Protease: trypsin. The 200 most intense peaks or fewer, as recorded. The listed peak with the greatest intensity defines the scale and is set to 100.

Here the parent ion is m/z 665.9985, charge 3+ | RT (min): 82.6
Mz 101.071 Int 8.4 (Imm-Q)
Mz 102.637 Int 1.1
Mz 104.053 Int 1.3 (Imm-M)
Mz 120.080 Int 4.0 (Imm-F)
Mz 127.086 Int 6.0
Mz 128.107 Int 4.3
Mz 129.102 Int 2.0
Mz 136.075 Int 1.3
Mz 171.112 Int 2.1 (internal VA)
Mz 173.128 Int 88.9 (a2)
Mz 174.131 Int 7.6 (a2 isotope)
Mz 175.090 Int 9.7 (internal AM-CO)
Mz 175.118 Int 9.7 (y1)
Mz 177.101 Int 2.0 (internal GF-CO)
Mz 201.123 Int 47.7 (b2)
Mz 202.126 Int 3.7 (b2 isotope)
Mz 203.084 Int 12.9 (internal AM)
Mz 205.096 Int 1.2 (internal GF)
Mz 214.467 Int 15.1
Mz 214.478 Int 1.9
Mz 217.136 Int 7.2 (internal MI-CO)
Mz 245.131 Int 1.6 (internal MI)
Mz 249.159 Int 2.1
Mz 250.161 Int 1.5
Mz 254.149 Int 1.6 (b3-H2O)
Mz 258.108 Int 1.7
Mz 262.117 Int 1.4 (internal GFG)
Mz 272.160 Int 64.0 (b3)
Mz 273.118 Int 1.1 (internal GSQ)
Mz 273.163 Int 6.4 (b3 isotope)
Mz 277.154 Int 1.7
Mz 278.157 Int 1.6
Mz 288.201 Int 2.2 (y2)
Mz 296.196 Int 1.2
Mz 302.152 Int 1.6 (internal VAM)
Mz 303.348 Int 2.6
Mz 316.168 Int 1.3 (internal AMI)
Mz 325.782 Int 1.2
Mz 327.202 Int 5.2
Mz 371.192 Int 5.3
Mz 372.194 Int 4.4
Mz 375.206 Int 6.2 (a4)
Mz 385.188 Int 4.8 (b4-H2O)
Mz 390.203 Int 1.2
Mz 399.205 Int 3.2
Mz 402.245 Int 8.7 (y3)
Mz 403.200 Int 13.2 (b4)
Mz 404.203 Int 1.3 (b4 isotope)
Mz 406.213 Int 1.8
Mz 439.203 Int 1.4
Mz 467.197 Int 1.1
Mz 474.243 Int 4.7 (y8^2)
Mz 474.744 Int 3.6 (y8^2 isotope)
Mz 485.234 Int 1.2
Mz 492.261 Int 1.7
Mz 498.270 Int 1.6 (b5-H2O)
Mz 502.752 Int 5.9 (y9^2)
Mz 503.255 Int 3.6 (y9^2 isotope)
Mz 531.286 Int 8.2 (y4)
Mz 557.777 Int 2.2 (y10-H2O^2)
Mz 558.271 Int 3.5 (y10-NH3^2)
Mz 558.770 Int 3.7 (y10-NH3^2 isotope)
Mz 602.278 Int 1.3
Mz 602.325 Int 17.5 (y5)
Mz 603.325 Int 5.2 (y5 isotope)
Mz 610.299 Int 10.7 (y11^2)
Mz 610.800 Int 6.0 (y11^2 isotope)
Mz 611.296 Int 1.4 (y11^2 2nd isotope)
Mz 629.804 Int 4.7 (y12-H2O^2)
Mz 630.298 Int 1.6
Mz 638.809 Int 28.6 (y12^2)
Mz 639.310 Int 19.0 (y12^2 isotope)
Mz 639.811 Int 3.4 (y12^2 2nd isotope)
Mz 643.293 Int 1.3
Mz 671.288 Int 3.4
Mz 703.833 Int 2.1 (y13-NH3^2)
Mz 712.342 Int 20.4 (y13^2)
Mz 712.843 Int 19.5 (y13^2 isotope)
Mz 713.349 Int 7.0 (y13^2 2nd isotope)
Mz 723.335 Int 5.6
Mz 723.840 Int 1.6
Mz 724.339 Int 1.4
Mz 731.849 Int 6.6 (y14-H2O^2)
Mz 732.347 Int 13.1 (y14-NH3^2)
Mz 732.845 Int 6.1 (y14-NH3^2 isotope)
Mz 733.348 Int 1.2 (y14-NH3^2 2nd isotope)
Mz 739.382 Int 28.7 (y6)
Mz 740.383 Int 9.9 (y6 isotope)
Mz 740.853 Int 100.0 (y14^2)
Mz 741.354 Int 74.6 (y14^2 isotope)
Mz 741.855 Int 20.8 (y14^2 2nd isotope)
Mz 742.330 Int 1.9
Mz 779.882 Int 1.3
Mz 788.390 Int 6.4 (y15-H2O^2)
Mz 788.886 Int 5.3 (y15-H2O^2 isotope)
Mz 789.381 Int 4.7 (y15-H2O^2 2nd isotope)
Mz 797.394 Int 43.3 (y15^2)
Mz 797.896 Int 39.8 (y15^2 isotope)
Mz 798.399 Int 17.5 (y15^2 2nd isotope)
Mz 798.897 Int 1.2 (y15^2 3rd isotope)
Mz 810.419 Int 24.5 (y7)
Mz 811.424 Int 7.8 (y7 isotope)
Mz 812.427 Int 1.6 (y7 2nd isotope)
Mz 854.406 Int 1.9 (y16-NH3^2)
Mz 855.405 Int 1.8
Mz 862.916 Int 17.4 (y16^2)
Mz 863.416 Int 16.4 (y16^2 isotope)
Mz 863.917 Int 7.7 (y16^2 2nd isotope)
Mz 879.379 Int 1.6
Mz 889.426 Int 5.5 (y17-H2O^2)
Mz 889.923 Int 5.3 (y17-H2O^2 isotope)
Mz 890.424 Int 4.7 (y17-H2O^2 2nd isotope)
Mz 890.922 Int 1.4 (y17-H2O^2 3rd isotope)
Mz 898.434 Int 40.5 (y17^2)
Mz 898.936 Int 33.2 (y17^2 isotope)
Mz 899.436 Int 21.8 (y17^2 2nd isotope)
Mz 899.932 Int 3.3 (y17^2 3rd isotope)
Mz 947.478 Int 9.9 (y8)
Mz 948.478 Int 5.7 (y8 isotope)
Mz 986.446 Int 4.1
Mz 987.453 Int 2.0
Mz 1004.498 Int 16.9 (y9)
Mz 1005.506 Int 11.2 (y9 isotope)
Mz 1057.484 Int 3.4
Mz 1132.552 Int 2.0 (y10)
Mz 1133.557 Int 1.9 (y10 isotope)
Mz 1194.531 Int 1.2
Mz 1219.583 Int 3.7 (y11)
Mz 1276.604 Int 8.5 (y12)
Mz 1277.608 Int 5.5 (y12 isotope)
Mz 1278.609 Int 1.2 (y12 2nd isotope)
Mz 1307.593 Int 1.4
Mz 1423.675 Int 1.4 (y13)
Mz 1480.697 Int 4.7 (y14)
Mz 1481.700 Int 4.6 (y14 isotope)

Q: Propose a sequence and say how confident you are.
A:
1. TVAMIGFGSQGHAHAENLR (prob. 0.99)

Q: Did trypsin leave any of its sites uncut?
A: No, none.

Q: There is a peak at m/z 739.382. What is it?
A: m/z 739.382 is assigned as y6, that is, the last 6 residues (HAENLR), charge 1+.